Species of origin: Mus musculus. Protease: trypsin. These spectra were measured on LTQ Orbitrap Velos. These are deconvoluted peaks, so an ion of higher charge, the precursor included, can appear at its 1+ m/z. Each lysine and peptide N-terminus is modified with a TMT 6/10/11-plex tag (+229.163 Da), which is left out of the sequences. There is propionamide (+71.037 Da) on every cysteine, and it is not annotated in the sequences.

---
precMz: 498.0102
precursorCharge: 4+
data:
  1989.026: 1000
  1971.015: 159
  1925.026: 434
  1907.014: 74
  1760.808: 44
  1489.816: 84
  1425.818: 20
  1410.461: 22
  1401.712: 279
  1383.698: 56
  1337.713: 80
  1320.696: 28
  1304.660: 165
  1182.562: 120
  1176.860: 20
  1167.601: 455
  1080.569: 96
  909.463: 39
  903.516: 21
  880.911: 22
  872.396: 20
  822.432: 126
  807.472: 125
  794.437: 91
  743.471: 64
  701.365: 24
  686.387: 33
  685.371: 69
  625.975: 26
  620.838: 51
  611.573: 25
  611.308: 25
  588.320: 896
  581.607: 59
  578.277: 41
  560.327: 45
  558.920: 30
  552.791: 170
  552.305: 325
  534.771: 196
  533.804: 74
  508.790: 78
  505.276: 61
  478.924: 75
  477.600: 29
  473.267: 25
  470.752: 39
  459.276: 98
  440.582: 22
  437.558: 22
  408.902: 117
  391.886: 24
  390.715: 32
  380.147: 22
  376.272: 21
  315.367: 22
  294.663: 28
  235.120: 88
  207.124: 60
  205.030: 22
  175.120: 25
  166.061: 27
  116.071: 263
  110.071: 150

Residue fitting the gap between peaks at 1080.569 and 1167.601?
The gap amounts to 87.032; the matching residue is serine (S) at residue mass 87.032.

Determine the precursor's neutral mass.
1988.012 Da, the result of (m/z minus 1.00728) times 4.

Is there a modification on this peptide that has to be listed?
Yes. Modification list: oxidation on M13.

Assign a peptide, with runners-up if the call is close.
GTAEPHSASDAGM[Oxidation]KR
Match confidence: 99%

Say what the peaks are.
m/z 110.071: imm(H)
m/z 175.120: y(1)
m/z 459.276: b(3)
m/z 560.327: a(4)
m/z 588.320: b(4)
m/z 685.371: b(5)
m/z 701.365: y(11)++
m/z 743.471: y(5)-CH4SO
m/z 794.437: a(6)
m/z 807.472: y(5)
m/z 822.432: b(6)
m/z 909.463: b(7)
m/z 1080.569: y(8)
m/z 1167.601: y(9)
m/z 1182.562: b(10)
m/z 1304.660: y(10)
m/z 1337.713: y(11)-CH4SO
m/z 1383.698: y(11)-H2O
m/z 1401.712: y(11)
m/z 1989.026: prec

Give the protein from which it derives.
Lysophosphatidylserine lipase ABHD12 (Abhd12, Q99LR1), residues 46 to 60.

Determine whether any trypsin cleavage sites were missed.
Missed sites: 1, after K14.